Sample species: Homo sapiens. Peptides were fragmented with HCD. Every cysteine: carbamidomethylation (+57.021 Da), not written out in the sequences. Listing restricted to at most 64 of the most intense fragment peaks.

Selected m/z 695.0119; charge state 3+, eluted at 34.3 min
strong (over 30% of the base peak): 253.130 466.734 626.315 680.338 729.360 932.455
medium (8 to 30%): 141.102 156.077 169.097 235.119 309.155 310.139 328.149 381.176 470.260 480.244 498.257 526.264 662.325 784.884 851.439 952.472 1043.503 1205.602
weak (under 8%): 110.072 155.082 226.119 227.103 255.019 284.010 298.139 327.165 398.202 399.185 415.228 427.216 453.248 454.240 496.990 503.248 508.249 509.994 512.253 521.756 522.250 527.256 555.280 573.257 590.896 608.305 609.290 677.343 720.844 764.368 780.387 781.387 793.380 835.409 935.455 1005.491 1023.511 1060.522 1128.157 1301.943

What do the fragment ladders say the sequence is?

Since the precursor at m/z 695.0119 has charge 3+, its neutral mass is 2082.014 Da.

y ladder, read from the C-terminal end, beginning with water plus a proton (19.018):
y1 156.077: +137.059 = H
y2 253.130: +97.053 = P
y4 453.248: +200.118 = possibly L/I + S, or T + V (order not shown)
y6 677.343: +224.095 = possibly H + S (order not shown)
y7 764.368: +87.025 = S
y8 835.409: +71.041 = A
y9 932.455: +97.046 = P
y10 1060.522: +128.067 = Q
From the end of the y ladder to the whole peptide (MH+): 1022.50 = unidentified residues

From a start of one proton (1.007), the b ions read from the N-terminal end:
b2 169.097: +168.090 = possibly A + P (order not shown)
b3 298.139: +129.042 = E
b4 399.185: +101.046 = T
b5 498.257: +99.072 = V
b6 626.315: +128.058 = Q
b8 780.387: +154.072 = possibly G + P (order not shown)
b9 851.439: +71.052 = A
b10 952.472: +101.033 = T
b11 1023.511: +71.039 = A

Together the steps give (168.090 Da)ETVQ(154.072 Da)ATAQPAS(224.095 Da)(200.118 Da)PH, with each open stretch written as its mass.

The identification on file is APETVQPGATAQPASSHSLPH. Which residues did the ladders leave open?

Gap 168.090 -> AP (168.090)
Gap 154.072 -> PG (154.074)
Gap 224.095 -> SH (224.091)
Gap 200.118 -> SL (200.116)
Whole peptide: calculated 2082.013 Da, measured 2082.014.

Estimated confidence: 0.98
Explained peaks:
932.455: y9
253.130: y2
626.315: b6
729.360: y15^2
466.734: y9^2
526.264: internal-PGATAQ
498.257: b5
480.244: b5-H2O
156.077: y1
169.097: b2
784.884: y16-NH3^2
235.119: y2-H2O
381.176: b4-H2O
310.139: internal-PET-H2O
470.260: a5
141.102: a2
328.149: internal-PET
851.439: b9
1043.503: y10-NH3
952.472: b10
1023.511: b11
835.409: y8
399.185: b4
1060.522: y10
522.250: y10-NH3^2
764.368: y7
298.139: b3
110.072: H immonium
453.248: y4
555.280: internal-PETVQ
1005.491: b11-H2O
677.343: y6
227.103: internal-PE
226.119: internal-QP
521.756: y10-H2O^2
327.165: internal-PGAT
793.380: y16^2
155.082: internal-PG
935.455: b10-NH3
720.844: y15-NH3^2
427.216: internal-PETV
608.305: b6-H2O
780.387: b8
398.202: internal-TAQP
609.290: b6-NH3